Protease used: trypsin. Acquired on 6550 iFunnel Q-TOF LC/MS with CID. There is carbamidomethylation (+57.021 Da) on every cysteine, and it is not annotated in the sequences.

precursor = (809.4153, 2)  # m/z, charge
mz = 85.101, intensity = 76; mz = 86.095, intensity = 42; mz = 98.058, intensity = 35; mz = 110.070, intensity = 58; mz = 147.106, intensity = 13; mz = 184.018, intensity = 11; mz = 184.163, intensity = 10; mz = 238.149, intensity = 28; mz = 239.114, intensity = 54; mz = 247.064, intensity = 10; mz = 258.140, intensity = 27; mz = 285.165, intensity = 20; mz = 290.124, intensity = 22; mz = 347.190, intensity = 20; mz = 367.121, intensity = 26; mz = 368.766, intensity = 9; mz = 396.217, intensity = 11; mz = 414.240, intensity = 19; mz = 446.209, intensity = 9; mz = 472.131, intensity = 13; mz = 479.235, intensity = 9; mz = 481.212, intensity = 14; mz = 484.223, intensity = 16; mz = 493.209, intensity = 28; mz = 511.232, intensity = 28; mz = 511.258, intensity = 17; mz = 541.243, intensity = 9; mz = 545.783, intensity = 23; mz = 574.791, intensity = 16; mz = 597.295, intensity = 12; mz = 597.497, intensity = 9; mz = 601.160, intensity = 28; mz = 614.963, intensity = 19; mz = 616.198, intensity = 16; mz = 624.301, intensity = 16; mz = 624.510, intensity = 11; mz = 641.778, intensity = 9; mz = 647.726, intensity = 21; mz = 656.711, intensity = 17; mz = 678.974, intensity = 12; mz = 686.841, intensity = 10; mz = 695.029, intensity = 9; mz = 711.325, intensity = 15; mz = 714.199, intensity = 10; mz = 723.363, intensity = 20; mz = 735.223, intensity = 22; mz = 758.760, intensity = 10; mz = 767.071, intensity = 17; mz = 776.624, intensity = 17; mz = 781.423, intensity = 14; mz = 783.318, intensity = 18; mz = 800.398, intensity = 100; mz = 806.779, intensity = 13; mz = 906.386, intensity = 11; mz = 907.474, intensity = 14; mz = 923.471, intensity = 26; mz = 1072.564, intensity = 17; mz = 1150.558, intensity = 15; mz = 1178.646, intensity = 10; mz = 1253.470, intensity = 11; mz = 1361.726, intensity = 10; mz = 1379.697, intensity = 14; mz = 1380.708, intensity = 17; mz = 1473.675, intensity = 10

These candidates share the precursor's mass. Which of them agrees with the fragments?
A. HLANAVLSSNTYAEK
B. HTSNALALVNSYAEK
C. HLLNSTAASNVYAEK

The answer is B. Counting the matched b and y ions gives 1 for A, 9 for B and 2 for C.

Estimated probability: 99%
Peak assignments:
86.095,immonium L/I
110.070,immonium H
239.114,b(2)
258.140,y(2)-H2O
347.190,y(3)
493.209,b(5)-H2O
511.232,b(5)
545.783,b(11)-H2O 2+
597.295,y(5)
624.301,b(6)
711.325,y(6)
800.398,prec-H2O 2+
923.471,y(8)
1178.646,y(11)
1361.726,y(13)-H2O
1379.697,y(13)
1380.708,y(13) M+1